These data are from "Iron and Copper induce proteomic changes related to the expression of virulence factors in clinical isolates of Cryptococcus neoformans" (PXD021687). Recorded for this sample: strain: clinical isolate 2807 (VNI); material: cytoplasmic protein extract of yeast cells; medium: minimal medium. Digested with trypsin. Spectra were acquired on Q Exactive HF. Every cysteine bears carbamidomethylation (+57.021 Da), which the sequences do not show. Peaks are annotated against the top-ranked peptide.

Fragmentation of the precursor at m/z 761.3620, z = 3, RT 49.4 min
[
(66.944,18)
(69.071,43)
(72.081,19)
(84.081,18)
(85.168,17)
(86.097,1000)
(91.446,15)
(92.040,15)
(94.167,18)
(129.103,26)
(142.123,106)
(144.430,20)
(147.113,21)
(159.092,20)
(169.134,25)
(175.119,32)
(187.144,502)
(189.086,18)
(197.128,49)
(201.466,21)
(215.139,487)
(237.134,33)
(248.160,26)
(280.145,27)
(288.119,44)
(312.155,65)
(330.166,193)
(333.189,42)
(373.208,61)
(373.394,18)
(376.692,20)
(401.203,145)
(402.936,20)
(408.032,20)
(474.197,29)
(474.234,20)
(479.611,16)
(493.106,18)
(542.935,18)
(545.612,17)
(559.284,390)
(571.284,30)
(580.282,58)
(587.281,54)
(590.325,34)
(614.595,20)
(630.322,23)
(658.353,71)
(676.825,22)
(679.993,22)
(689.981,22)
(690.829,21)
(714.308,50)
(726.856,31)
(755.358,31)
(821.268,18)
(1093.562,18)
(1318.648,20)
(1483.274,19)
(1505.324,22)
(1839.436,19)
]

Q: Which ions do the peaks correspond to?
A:
* 72.081 = immonium V
* 84.081 = immonium K-NH3
* 86.097 = immonium L/I
* 159.092 = immonium W
* 175.119 = y1
* 187.144 = a2
* 197.128 = b2-H2O
* 215.139 = b2
* 237.134 = int. HV
* 280.145 = y5^2
* 288.119 = int. TDA
* 312.155 = b3-H2O
* 330.166 = b3
* 333.189 = y3
* 373.208 = a4
* 401.203 = b4
* 474.197 = int. TDAW
* 559.284 = y5
* 571.284 = y10-H2O^2
* 580.282 = y10^2
* 587.281 = b5
* 658.353 = y6
* 689.981 = y18^3
* 690.829 = b12^2
* 726.856 = y13^2
* 755.358 = b13^2

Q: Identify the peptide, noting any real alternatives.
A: ITDAWNEGHVKEEDVPESAR - 0.99